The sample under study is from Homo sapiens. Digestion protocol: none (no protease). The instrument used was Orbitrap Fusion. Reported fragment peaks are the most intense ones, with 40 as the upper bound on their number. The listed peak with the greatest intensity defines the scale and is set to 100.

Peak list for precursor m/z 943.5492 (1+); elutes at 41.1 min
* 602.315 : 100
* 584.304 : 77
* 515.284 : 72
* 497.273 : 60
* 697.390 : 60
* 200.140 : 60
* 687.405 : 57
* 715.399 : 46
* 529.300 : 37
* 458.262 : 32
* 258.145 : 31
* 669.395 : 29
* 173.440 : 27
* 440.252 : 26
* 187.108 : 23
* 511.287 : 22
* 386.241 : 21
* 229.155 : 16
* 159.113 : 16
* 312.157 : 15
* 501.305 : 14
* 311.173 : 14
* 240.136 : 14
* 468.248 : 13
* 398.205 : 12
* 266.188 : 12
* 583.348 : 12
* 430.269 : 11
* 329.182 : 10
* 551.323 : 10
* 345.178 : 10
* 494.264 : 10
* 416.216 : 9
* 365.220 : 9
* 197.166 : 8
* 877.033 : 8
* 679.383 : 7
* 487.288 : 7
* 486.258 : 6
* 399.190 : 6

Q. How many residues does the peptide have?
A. Number of residues: 9.

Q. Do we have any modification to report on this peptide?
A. Nope.

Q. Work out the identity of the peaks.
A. 229.155: y_2, 187.108: b_2, 258.145: b_3, 386.241: b_4, 515.284: b_5, 602.315: b_6, 715.399: b_7, 497.273: b_5-H2O, 584.304: b_6-H2O, 697.390: b_7-H2O, 159.113: a_2, 487.288: a_5, 687.405: a_7, 200.140: internal AK, 311.173: internal AKE-H2O, 329.182: internal AKE, 345.178: internal KES, 416.216: internal AKES, 458.262: internal KESI

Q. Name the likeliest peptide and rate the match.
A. SVAKESIPL
Chance of being right: 0.95

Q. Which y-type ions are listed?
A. y2.

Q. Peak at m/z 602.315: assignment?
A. The ion at m/z 602.315 is b_6, corresponding to the first 6 residues (SVAKES), charge 1+.

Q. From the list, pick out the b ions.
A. b2, b3, b4, b5, b6 and b7.